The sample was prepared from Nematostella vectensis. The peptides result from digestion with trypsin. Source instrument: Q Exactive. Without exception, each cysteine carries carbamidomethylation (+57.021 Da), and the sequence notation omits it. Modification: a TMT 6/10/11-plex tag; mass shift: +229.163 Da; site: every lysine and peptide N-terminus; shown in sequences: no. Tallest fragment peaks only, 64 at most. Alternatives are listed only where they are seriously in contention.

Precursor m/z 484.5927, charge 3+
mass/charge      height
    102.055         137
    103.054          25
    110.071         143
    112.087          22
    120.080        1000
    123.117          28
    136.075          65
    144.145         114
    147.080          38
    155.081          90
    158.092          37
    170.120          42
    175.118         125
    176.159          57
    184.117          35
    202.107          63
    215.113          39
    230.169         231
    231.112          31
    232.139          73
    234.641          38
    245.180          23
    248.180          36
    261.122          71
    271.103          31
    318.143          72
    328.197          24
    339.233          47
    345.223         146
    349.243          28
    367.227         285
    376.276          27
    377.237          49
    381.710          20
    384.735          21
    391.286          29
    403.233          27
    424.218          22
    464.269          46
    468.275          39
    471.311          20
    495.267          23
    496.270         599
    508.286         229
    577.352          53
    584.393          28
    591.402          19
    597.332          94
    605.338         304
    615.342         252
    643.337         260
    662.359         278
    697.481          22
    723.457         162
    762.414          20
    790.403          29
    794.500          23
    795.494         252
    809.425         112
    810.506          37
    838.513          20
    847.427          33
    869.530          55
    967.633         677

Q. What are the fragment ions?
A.
175.118: y1
232.139: y2
345.223: y3
508.286: y4
605.338: y5
662.359: y6
809.425: y7
367.227: b1
184.117: b1++
496.270: b2
643.337: b3
790.403: b4
847.427: b5
424.218: b5++
158.092: y1-NH3
215.113: y2-NH3
328.197: y3-NH3
339.233: a1
468.275: a2
615.342: a3
762.414: a4
155.081: GP internal
261.122: PY internal
318.143: GPY internal
102.055: immonium E
110.071: immonium H
112.087: immonium R-NH3
120.080: immonium F
136.075: immonium Y
230.169: cleaved tag

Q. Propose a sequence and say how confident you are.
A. HEFFGPYIGR [high]

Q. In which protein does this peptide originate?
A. SET domain-containing protein (NEMVEDRAFT_v1g197426, A7RI18), residues 150 to 159.

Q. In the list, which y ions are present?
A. y1, y2, y3, y4, y5, y6 and y7.

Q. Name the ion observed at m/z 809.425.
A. mz=809.425; ion=y7; description=the last 7 residues (FGPYIGR), charge 1+

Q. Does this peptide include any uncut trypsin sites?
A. None.